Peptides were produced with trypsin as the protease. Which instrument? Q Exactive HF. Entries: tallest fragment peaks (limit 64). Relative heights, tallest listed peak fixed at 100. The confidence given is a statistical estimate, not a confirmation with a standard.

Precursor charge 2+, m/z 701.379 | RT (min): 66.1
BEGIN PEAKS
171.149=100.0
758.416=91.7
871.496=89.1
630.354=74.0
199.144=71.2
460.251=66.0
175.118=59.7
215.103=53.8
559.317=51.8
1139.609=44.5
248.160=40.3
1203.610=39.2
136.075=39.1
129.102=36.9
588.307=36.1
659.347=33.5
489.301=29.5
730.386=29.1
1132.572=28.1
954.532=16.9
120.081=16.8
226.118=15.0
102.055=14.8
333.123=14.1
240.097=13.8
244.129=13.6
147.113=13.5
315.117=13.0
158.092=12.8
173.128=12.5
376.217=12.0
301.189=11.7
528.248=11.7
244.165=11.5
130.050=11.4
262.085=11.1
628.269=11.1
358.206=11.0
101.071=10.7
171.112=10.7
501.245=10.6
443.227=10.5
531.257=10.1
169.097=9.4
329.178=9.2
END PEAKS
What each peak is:
y1 +R: 175.118
y4 +GVE: 460.251
y5 +V: 559.317
y6 +A: 630.354
y7 +Q: 758.416
y8 +L: 871.496
y10 +NM[Oxidation]: 1132.572
y11 +A: 1203.610
b2 +VV: 199.144
b5 +ANM[Oxidation]: 531.257
y1-17: 158.092
y4-17: 443.227
y9-64: 954.532
y11-64: 1139.609
a2: 171.149
internal VA: 171.112
internal NM[Oxidation]: 262.085
internal ANM[Oxidation]: 333.123
imm(Q): 101.071
imm(E): 102.055
Peptide call: VVANM[Oxidation]LQAVGVER (99%)
Chemical formula: C59H104N18O19S; Theoretical neutral mass: 1400.7446 Da; Share of listed intensity explained: 62%; Backbone bonds with an ion: 8 of 12; Observed mass: 1400.743 Da